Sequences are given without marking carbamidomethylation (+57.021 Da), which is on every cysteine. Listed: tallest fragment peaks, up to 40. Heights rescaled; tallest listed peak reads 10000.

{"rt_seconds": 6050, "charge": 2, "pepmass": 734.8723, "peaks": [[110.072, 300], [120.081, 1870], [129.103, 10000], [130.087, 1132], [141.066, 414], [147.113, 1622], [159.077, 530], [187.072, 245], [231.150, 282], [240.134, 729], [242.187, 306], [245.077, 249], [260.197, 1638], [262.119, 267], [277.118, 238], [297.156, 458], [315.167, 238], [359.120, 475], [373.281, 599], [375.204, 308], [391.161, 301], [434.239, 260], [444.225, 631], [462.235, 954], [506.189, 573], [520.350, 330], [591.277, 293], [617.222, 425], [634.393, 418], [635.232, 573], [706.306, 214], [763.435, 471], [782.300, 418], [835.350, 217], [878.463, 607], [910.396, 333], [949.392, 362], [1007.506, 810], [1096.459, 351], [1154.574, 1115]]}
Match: GEKFEDENFILK
Assignment confidence: 0.99
Mods: none; Share of listed intensity explained: 89%; Bond coverage: 10 of 11; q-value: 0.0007; Protein match: Peptidyl-prolyl cis-trans isomerase A (Ppia, P17742); Position in protein: 80-91; Measured neutral mass: 1467.730 Da; Residues whose order the peaks leave open: G1-E2
Peak identities:
y1-H2O: 129.103
immonium F: 120.081
y2: 260.197
y1: 147.113
y1-NH3: 130.087
y9: 1154.574
b4: 462.235
y8: 1007.506
b4-H2O: 444.225
y7: 878.463
y3: 373.281
DENF internal: 506.189
a2: 159.077
DEN internal: 359.120
y6: 763.435
b3-H2O: 297.156
y5: 634.393
b8: 949.392
b9: 1096.459
y4: 520.350
NFI internal: 375.204
y2-H2O: 242.187
ENF internal: 391.161
b5: 591.277
NF internal: 262.119
a4: 434.239
ED internal: 245.077
b2: 187.072
FE internal: 277.118
b3: 315.167
b7: 835.350
b6: 706.306

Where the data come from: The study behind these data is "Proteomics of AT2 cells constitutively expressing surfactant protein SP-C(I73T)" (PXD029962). Sample source (organism): Mus musculus. enzyme=trypsin. These are HCD spectra acquired on Q Exactive HF.